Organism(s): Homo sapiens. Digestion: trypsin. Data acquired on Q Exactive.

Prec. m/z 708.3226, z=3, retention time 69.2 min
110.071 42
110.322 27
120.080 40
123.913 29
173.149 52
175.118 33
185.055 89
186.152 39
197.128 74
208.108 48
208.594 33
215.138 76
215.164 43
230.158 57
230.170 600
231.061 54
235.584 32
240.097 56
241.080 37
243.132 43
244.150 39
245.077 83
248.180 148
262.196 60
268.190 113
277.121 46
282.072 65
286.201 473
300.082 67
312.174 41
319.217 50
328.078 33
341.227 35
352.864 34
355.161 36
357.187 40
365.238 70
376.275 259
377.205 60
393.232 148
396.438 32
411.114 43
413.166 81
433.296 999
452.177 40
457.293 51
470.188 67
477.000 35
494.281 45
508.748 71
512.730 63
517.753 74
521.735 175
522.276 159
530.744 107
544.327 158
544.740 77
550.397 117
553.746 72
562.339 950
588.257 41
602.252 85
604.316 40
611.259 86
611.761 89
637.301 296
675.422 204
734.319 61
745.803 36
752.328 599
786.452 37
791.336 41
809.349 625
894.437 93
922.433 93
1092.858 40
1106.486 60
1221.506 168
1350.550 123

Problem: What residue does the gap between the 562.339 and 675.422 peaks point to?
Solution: The residue mass of leucine or isoleucine (L/I) is 113.084, which matches the gap of 113.083.

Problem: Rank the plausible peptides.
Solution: (+229.16)-YEDDGIS(+79.97)DDEIEGK(+229.16)
How sure: 0.99
Other possibilities: none in contention

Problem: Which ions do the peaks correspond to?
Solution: 376.28 y1, 433.30 y2, 562.34 y3, 675.42 y4, 393.23 b1, 522.28 b2, 637.30 b3, 752.33 b4, 809.35 b5, 922.43 b6, 544.33 y3-H2O, 786.45 y5-H2O, 734.32 b4-H2O, 791.34 b5-H2O, 1106.49 b8-H3PO4, 1221.51 b9-H3PO4, 1350.55 b10-H3PO4, 365.24 a1, 494.28 a2, 894.44 a6, 215.14 internal EI-CO, 231.06 internal DD, 243.13 internal EI, 245.08 internal ED, 230.17 tag ion

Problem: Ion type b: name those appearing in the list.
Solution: b1, b2, b3, b4, b5 and b6.